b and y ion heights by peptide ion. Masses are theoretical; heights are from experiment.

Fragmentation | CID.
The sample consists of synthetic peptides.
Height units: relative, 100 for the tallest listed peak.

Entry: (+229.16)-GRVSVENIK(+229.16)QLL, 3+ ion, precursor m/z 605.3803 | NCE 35
{222.150, 7%} [b(2)++]
{245.186, 3%} [y(2)]
{315.200, 7%} [b(4)++]
{364.734, 3%} [b(5)++]
{373.245, 3%} [y(3)]
{429.256, 100%} [b(6)++]
{486.277, 60%} [b(7)++]
{542.361, 13%} [b(3)]
{543.840, 7%} [y(7)++]
{593.374, 7%} [y(8)++]
{721.448, 63%} [b(9)++]
{728.462, 3%} [b(5)]
{730.502, 47%} [y(4)]
{764.475, 23%} [y(11)++]
{785.477, 53%} [b(10)++]
{842.020, 7%} [b(11)++]
{843.586, 13%} [y(5)]
{857.504, 7%} [b(6)]
{957.629, 33%} [y(6)]
{971.547, 10%} [b(7)]
{1084.631, 3%} [b(8)]
{1086.672, 3%} [y(7)]

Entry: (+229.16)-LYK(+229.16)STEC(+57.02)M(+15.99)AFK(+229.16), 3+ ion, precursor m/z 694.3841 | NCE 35
{343.254, 13%} [b(1)]
{376.276, 31%} [y(1)]
{432.291, 16%} [b(3)++]
{451.227, 2%} [y(5)++]
{475.807, 10%} [b(4)++]
{506.318, 5%} [b(2)]
{523.344, 38%} [y(2)]
{526.331, 19%} [b(5)++]
{590.853, 100%} [b(6)++]
{594.381, 29%} [y(3)]
{609.788, 2%} [y(8)++]
{670.868, 51%} [b(7)++]
{741.417, 9%} [y(4)]
{744.386, 39%} [b(8)++]
{779.904, 39%} [b(9)++]
{788.417, 13%} [y(9)++]
{853.438, 32%} [b(10)++]
{863.576, 3%} [b(3)]
{869.949, 18%} [y(10)++]
{901.447, 16%} [y(5)]
{1030.490, 5%} [y(6)]
{1051.655, 3%} [b(5)]
{1131.538, 2%} [y(7)]
{1180.698, 4%} [b(6)]
{1218.570, 4%} [y(8)]

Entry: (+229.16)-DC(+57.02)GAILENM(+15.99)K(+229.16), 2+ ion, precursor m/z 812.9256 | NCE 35
{345.197, 42%} [b(1)]
{376.276, 27%} [y(1)]
{505.228, 18%} [b(2)]
{523.311, 10%} [y(2)]
{562.249, 13%} [b(3)]
{633.286, 65%} [b(4)]
{637.354, 45%} [y(3)]
{746.370, 100%} [b(5)]
{766.397, 27%} [y(4)]
{859.455, 49%} [b(6)]
{879.481, 43%} [y(5)]
{988.497, 76%} [b(7)]
{992.565, 23%} [y(6)]
{1063.602, 7%} [y(7)]
{1102.540, 23%} [b(8)]
{1120.623, 12%} [y(8)]
{1249.575, 8%} [b(9)]
{1280.654, 26%} [y(9)]

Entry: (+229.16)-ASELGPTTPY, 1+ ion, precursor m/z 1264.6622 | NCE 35
{388.239, 4%} [b(2)]
{517.282, 35%} [b(3)]
{578.282, 1%} [y(5)]
{630.366, 43%} [b(4)]
{635.304, 1%} [y(6)]
{687.387, 48%} [b(5)]
{748.388, 1%} [y(7)]
{784.440, 4%} [b(6)]
{885.488, 30%} [b(7)]
{964.462, 1%} [y(9)]
{986.536, 100%} [b(8)]
{1083.588, 3%} [b(9)]

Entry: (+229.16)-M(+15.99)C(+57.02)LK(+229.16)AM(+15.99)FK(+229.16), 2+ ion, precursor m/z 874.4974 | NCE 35
{376.276, 100%} [y(1)]
{377.206, 28%} [b(1)]
{504.293, 4%} [b(4)++]
{523.344, 77%} [y(2)]
{537.236, 21%} [b(2)]
{539.811, 21%} [b(5)++]
{549.841, 3%} [y(5)++]
{606.383, 27%} [y(6)++]
{613.329, 8%} [b(6)++]
{650.320, 46%} [b(3)]
{670.380, 34%} [y(3)]
{686.398, 53%} [y(7)++]
{686.863, 94%} [b(7)++]
{741.417, 66%} [y(4)]
{1007.578, 55%} [b(4)]
{1078.615, 46%} [b(5)]
{1098.675, 27%} [y(5)]
{1211.759, 8%} [y(6)]
{1225.651, 34%} [b(6)]
{1371.789, 55%} [y(7)]
{1372.719, 82%} [b(7)]

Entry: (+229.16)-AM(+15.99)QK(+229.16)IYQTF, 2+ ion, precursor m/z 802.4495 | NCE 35
{523.825, 25%} [b(5)++]
{605.357, 25%} [b(6)++]
{669.386, 100%} [b(7)++]
{719.910, 50%} [b(8)++]

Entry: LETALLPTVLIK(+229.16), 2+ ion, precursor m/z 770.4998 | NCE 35
{243.134, 1%} [b(2)]
{376.276, 14%} [y(1)]
{415.219, 1%} [b(4)]
{450.310, 1%} [y(6)++]
{489.360, 14%} [y(2)]
{506.852, 2%} [y(7)++]
{528.303, 12%} [b(5)]
{598.913, 7%} [y(9)++]
{602.444, 18%} [y(3)]
{641.387, 46%} [b(6)]
{649.436, 3%} [y(10)++]
{701.512, 2%} [y(4)]
{713.958, 3%} [y(11)++]
{738.440, 3%} [b(7)]
{802.560, 1%} [y(5)]
{839.487, 2%} [b(8)]
{899.613, 100%} [y(6)]
{938.556, 12%} [b(9)]
{1012.697, 16%} [y(7)]
{1051.640, 8%} [b(10)]
{1125.781, 3%} [y(8)]
{1164.724, 10%} [b(11)]
{1196.818, 1%} [y(9)]

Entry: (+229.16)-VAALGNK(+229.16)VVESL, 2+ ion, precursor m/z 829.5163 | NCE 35
{329.239, 17%} [b(1)]
{400.276, 15%} [b(2)]
{471.313, 23%} [b(3)]
{556.863, 29%} [b(7)++]
{584.397, 23%} [b(4)]
{594.363, 8%} [y(9)++]
{606.397, 49%} [b(8)++]
{629.882, 1%} [y(10)++]
{641.418, 15%} [b(5)]
{655.932, 43%} [b(9)++]
{665.401, 2%} [y(11)++]
{720.453, 100%} [b(10)++]
{755.461, 17%} [b(6)]
{763.969, 52%} [b(11)++]
{903.571, 6%} [y(6)]
{1017.614, 6%} [y(7)]
{1074.636, 29%} [y(8)]
{1112.719, 3%} [b(7)]
{1187.720, 16%} [y(9)]
{1211.788, 2%} [b(8)]
{1258.757, 13%} [y(10)]
{1310.856, 1%} [b(9)]
{1329.794, 21%} [y(11)]

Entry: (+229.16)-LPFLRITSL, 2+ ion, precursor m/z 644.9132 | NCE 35
{343.254, 28%} [b(1)]
{428.784, 8%} [b(5)++]
{485.326, 1%} [b(6)++]
{535.850, 3%} [b(7)++]
{579.366, 6%} [b(8)++]
{587.375, 7%} [b(3)]
{589.367, 3%} [y(5)]
{700.460, 4%} [b(4)]
{702.451, 1%} [y(6)]
{849.519, 2%} [y(7)]
{946.572, 100%} [y(8)]

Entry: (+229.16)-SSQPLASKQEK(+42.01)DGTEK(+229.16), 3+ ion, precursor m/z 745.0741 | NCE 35
{303.687, 4%} [y(3)++]
{317.202, 1%} [b(1)]
{376.276, 40%} [y(1)]
{404.234, 2%} [b(2)]
{474.764, 6%} [y(6)++]
{505.318, 65%} [y(2)]
{514.801, 10%} [b(8)++]
{532.293, 3%} [b(3)]
{539.285, 16%} [y(7)++]
{578.830, 19%} [b(9)++]
{603.314, 13%} [y(8)++]
{606.366, 32%} [y(3)]
{629.346, 13%} [b(4)]
{643.351, 29%} [b(10)++]
{663.387, 100%} [y(4)]
{667.362, 18%} [y(9)++]
{710.878, 13%} [y(10)++]
{728.404, 78%} [b(11)++]
{778.414, 96%} [y(5)]
{785.917, 38%} [b(12)++]
{802.938, 5%} [y(12)++]
{813.467, 4%} [b(6)]
{814.428, 14%} [b(13)++]
{851.465, 4%} [y(13)++]
{864.952, 18%} [b(14)++]
{900.499, 6%} [b(7)]
{915.494, 6%} [y(14)++]
{929.473, 24%} [b(15)++]
{948.520, 47%} [y(6)]
{959.010, 5%} [y(15)++]
{1028.594, 14%} [b(8)]
{1077.562, 20%} [y(7)]
{1156.652, 8%} [b(9)]
{1205.621, 15%} [y(8)]
{1285.695, 5%} [b(10)]
{1333.716, 8%} [y(9)]

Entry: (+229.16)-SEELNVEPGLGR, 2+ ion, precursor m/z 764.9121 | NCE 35
{317.202, 3%} [b(1)]
{345.224, 1%} [y(3)]
{402.246, 2%} [y(4)]
{446.245, 8%} [b(2)]
{499.299, 94%} [y(5)]
{575.287, 19%} [b(3)]
{628.341, 6%} [y(6)]
{688.371, 11%} [b(4)]
{727.410, 5%} [y(7)]
{802.414, 17%} [b(5)]
{841.453, 9%} [y(8)]
{901.483, 23%} [b(6)]
{954.537, 19%} [y(9)]
{1030.525, 100%} [b(7)]
{1083.579, 12%} [y(10)]
{1184.600, 2%} [b(9)]
{1212.622, 6%} [y(11)]
{1297.684, 3%} [b(10)]
{1354.705, 6%} [b(11)]

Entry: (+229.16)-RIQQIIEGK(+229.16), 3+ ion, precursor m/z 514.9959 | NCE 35
{188.642, 2%} [y(1)++]
{193.639, 2%} [b(1)++]
{217.152, 1%} [y(2)++]
{314.211, 9%} [b(3)++]
{338.216, 2%} [y(4)++]
{376.276, 23%} [y(1)]
{378.240, 40%} [b(4)++]
{386.271, 6%} [b(1)]
{433.297, 82%} [y(2)]
{434.782, 91%} [b(5)++]
{458.787, 7%} [y(6)++]
{491.324, 75%} [b(6)++]
{499.355, 11%} [b(2)]
{522.816, 3%} [y(7)++]
{555.845, 79%} [b(7)++]
{562.340, 100%} [y(3)]
{579.358, 1%} [y(8)++]
{584.356, 7%} [b(8)++]
{627.414, 8%} [b(3)]
{675.424, 64%} [y(4)]
{755.473, 11%} [b(4)]
{788.508, 11%} [y(5)]
{868.557, 15%} [b(5)]
{916.567, 1%} [y(6)]
{981.641, 4%} [b(6)]
{1110.683, 3%} [b(7)]

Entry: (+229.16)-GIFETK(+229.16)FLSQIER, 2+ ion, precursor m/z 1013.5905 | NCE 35
{287.192, 6%} [b(1)]
{304.162, 4%} [y(2)]
{373.214, 2%} [y(6)++]
{400.276, 26%} [b(2)]
{417.246, 6%} [y(3)]
{545.304, 8%} [y(4)]
{547.344, 19%} [b(3)]
{567.850, 8%} [b(6)++]
{625.377, 5%} [y(8)++]
{632.336, 34%} [y(5)]
{641.384, 11%} [b(7)++]
{676.387, 100%} [b(4)]
{697.926, 23%} [b(8)++]
{740.422, 9%} [y(10)++]
{741.442, 12%} [b(9)++]
{745.420, 18%} [y(6)]
{777.434, 12%} [b(5)]
{805.471, 54%} [b(10)++]
{813.956, 27%} [y(11)++]
{862.013, 45%} [b(11)++]
{870.498, 12%} [y(12)++]
{892.489, 28%} [y(7)]
{926.535, 95%} [b(12)++]
{1134.692, 23%} [b(6)]
{1249.747, 19%} [y(8)]
{1281.761, 25%} [b(7)]
{1350.794, 56%} [y(9)]
{1394.845, 34%} [b(8)]
{1479.837, 21%} [y(10)]
{1481.877, 15%} [b(9)]
{1609.935, 12%} [b(10)]
{1626.905, 35%} [y(11)]
{1723.019, 10%} [b(11)]
{1739.989, 5%} [y(12)]
{1852.062, 60%} [b(12)]

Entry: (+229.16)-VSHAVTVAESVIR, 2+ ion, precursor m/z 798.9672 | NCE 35
{288.203, 5%} [y(2)]
{329.239, 37%} [b(1)]
{387.271, 3%} [y(3)]
{412.745, 11%} [b(6)++]
{416.271, 33%} [b(2)]
{437.753, 3%} [y(8)++]
{462.279, 8%} [b(7)++]
{474.303, 52%} [y(4)]
{487.287, 2%} [y(9)++]
{497.798, 15%} [b(8)++]
{522.806, 3%} [y(10)++]
{553.330, 46%} [b(3)]
{562.319, 21%} [b(9)++]
{591.336, 2%} [y(11)++]
{603.346, 9%} [y(5)]
{605.835, 19%} [b(10)++]
{624.367, 54%} [b(4)]
{634.852, 4%} [y(12)++]
{655.369, 3%} [b(11)++]
{674.383, 25%} [y(6)]
{711.911, 8%} [b(12)++]
{723.435, 49%} [b(5)]
{773.452, 17%} [y(7)]
{824.483, 14%} [b(6)]
{874.499, 65%} [y(8)]
{923.551, 17%} [b(7)]
{973.568, 76%} [y(9)]
{994.588, 16%} [b(8)]
{1044.605, 75%} [y(10)]
{1123.631, 43%} [b(9)]
{1181.664, 50%} [y(11)]
{1210.663, 4%} [b(10)]
{1268.696, 100%} [y(12)]
{1309.731, 6%} [b(11)]
{1422.815, 19%} [b(12)]